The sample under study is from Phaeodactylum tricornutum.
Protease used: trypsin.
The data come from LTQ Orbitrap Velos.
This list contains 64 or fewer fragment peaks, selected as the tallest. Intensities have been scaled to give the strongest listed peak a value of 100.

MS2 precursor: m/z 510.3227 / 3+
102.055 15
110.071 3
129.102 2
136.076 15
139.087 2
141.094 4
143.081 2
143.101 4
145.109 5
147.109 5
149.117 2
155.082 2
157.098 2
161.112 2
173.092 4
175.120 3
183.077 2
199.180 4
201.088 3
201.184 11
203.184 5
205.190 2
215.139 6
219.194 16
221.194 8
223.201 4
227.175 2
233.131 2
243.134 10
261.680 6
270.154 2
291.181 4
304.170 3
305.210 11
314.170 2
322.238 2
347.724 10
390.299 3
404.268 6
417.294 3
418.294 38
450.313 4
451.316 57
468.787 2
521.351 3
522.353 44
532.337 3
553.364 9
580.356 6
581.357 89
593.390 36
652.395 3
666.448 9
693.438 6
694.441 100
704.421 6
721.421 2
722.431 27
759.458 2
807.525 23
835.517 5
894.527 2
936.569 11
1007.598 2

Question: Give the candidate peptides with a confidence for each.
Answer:
1. [iTRAQ8plex]-LYLIEAAK[iTRAQ8plex] 99%

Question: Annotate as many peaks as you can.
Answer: 102.06 (imm. E), 136.08 (imm. Y), 143.08 (AA internal), 173.09 (EA-CO internal), 183.08 (EA-H2O internal), 199.18 (LI-CO internal), 201.09 (EA internal), 215.14 (IE-CO internal), 227.18 (LI internal), 243.13 (IE internal), 261.68 (y2^2+), 305.21 (cleaved tag), 314.17 (IEA internal), 390.30 (a1), 418.29 (b1), 451.32 (y1), 522.35 (y2), 553.36 (a2), 581.36 (b2), 593.39 (y3), 666.45 (a3), 694.44 (b3), 704.42 (y4-H2O), 722.43 (y4), 807.53 (b4), 835.52 (y5), 936.57 (b5), 1007.60 (b6)

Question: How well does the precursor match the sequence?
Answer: Taking 510.3235 as the calculated m/z, the error equals -1.5 ppm.